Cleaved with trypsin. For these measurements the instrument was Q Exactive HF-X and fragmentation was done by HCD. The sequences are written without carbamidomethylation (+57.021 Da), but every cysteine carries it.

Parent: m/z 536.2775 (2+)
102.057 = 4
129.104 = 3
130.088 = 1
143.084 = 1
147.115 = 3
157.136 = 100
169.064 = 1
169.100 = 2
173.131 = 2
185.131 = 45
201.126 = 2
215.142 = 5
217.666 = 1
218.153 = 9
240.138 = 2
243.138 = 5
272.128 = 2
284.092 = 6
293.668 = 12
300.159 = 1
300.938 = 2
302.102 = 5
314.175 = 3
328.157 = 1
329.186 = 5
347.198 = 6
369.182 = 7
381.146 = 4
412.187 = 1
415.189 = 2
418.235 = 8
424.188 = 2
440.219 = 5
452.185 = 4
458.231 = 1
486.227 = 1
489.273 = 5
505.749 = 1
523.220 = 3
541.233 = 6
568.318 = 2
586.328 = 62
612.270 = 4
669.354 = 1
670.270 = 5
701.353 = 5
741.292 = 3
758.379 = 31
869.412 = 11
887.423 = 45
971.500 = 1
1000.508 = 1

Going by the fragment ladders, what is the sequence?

At charge 2+, a precursor m/z of 536.2775 gives a neutral mass of 1070.540 Da.

y ladder as read from the C-terminus, with water plus a proton (19.018) as the base:
y1 147.115: +128.097 = K
y2 218.153: +71.038 = A
y3 347.198: +129.045 = E
y4 418.235: +71.037 = A
y5 489.273: +71.038 = A
y6 586.328: +97.055 = P
y7 701.353: +115.025 = D
y8 758.379: +57.026 = G
y9 887.423: +129.044 = E
y10 1000.508: +113.085 = L/I
How far from the last y ion to MH+? 71.04 = A

The b ions, taken from the N-terminus, build up from a proton (1.007):
b2 185.131: +184.124 = a gap that fits A + L/I (order open)
b3 314.175: +129.044 = E
b5 486.227: +172.052 = a gap that fits D + G (order open)

The assignment is ALEGDPAAEAK, and calculation gives its mass as 1070.524 Da. The steps do not tell L from I, so the letters chosen there are not shown by the ladders.

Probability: 99%
Fragment assignments: 102.057 imm E, 129.104 y1-H2O, 130.088 y1-NH3, 143.084 internal AA, 147.115 y1, 157.136 a2, 169.100 internal PA, 185.131 b2, 201.126 y2-NH3, 215.142 internal LE-CO, 218.153 y2, 240.138 internal PAA, 243.138 internal LE, 272.128 internal AAE, 284.092 internal EGD-H2O, 293.668 y6(2+), 300.159 internal LEG, 302.102 internal EGD, 314.175 b3, 329.186 y3-H2O, 347.198 y3, 369.182 internal PAAE, 415.189 internal LEGD, 418.235 y4, 440.219 internal PAAEA, 458.231 a5, 486.227 b5, 489.273 y5, 568.318 y6-H2O, 586.328 y6, 701.353 y7, 758.379 y8, 869.412 y9-H2O, 887.423 y9, 1000.508 y10